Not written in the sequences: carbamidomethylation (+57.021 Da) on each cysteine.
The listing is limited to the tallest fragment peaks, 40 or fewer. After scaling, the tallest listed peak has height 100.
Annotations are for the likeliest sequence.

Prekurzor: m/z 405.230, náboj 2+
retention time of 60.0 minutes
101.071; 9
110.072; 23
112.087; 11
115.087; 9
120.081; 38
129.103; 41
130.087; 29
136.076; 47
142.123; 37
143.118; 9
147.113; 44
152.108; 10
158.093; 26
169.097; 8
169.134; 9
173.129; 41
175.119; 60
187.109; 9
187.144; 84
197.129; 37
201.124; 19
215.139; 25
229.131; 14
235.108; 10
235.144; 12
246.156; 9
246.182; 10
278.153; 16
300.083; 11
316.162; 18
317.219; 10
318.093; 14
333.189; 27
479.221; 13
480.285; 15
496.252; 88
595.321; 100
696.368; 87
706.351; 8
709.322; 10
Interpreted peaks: 175.119 y1 +R; 246.156 y2 +A; 333.189 y3 +S; 496.252 y4 +Y; 595.321 y5 +V; 696.368 y6 +T; 215.139 b2 +IT; 158.093 y1-NH3; 229.131 y2-NH3; 316.162 y3-NH3; 479.221 y4-NH3; 197.129 b2-H2O; 187.144 a2; 173.129 internal TV-CO; 201.124 internal TV; 112.087 Imm-R-NH3; 136.076 Imm-Y
Shortlist:
- ITVYSAR | 99%
Modified residues: none; Chemical formula: C36H60N10O11; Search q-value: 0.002; Organism: Bordetella bronchiseptica; Measured neutral mass: 808.445 Da; Order not shown by the fragments: none

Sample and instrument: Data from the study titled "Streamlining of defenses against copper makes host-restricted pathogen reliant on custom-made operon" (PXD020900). The sample was prepared from Bordetella bronchiseptica. Sample conditions: material: cells; medium: Stainer-Scholte medium. The digesting enzyme was trypsin. The peptides were measured on Q Exactive.